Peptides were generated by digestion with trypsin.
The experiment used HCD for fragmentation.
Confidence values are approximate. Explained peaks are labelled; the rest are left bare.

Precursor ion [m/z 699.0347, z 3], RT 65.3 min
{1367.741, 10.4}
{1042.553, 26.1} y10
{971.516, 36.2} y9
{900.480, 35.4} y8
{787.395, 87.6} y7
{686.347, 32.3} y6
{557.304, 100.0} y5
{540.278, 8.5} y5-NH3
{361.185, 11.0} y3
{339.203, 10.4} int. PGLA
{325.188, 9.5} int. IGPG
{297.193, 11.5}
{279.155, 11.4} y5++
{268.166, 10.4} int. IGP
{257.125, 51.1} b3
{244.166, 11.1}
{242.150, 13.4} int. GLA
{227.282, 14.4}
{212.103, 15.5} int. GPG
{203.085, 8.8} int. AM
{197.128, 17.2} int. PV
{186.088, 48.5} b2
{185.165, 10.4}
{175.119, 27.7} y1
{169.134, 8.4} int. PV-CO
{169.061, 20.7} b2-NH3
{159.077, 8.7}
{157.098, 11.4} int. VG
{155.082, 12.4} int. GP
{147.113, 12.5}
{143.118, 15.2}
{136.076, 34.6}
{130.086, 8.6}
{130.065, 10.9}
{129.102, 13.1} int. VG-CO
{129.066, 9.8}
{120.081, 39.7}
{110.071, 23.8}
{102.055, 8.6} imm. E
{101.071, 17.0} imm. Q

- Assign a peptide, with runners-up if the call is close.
  GQAMVEIGPGLAALTEPVGER (near certain, 99%)

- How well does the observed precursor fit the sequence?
  That is an error of +2.1 ppm, since the calculated m/z is 699.0333.

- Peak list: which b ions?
  b2 and b3.

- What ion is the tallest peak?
  Ion y5 is the peak at m/z 557.304: the last 5 residues (PVGER), charge 1+.

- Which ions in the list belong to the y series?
  y1, y3, y5, y6, y7, y8, y9 and y10.